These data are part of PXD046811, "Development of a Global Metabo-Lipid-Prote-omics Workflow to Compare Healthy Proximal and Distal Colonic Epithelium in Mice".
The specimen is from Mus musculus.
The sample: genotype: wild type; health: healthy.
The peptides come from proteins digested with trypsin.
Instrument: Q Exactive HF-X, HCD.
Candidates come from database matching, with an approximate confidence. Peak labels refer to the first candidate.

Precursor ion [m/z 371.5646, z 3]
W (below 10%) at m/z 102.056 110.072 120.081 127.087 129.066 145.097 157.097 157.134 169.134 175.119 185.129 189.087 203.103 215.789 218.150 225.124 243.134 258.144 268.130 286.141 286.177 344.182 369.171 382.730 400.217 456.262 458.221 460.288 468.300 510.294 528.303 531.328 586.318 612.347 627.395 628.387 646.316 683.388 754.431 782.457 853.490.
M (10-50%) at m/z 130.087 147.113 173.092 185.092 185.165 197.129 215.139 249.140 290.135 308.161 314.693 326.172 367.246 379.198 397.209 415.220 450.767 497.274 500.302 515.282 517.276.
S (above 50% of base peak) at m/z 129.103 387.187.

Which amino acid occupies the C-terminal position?
K (lysine).

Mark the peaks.
y1 = 147.113 | y2 = 218.150 | y3 2+ = 145.097 | y8 2+ = 450.767 | y9 2+ = 500.302 | y1-H2O = 129.103 | y1-NH3 = 130.087 | a2 = 185.165 | E immonium = 102.056

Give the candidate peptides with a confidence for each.
- IVNRLEVAAK [0.99]

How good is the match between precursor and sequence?
Calc. m/z 371.5644, error +0.6 ppm.